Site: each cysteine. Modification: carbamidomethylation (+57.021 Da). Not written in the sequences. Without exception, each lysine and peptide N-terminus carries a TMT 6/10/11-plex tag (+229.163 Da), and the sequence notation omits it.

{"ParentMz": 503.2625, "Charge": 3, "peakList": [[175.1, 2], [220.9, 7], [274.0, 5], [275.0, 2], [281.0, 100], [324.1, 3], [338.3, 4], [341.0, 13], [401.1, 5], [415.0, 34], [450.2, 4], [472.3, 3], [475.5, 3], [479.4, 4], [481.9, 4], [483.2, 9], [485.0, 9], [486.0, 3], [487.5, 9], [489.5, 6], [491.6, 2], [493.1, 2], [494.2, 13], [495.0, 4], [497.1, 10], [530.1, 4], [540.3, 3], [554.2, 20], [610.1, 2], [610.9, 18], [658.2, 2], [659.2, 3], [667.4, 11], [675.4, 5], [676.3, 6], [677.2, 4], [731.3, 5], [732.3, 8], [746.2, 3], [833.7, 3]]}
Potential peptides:
- RCESSEELLR (0.99)
Chemical formula: C58[13C]4H107N18[15N]O22S
Mass error: -0.4 ppm
Explained intensity: 25%
Backbone bonds with an ion: 7 of 9
Protein match: Kinesin-like protein KIP2 (KIP2, P28743)
Residues: 312-321
Ion assignments:
- 175.1: y1
- 401.1: y3
- 481.9: y8^2
- 489.5: b6^2
- 497.1: precursor-H2O^3
- 530.1: y4
- 554.2: b7^2
- 610.9: b8^2
- 658.2: b3-NH3
- 659.2: y5
- 667.4: b9^2
- 746.2: y6

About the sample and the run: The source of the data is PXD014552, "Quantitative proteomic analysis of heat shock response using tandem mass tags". The biological source of the sample is Saccharomyces cerevisiae. Reduction (TCEP), alkylation (iodoacetamide), chloroform-methanol cleanup, trypsin digestion, Sep-Pak desalting, TMT 2-plex labelling, basic-pH C18 fractionation into super-fractions, nano-LC C18 on Orbitrap Fusion/Lumos with CID MS2 ion trap and SPS-HCD MS3 (multinotch). Expect fragment mass errors of up to 0.5 m/z.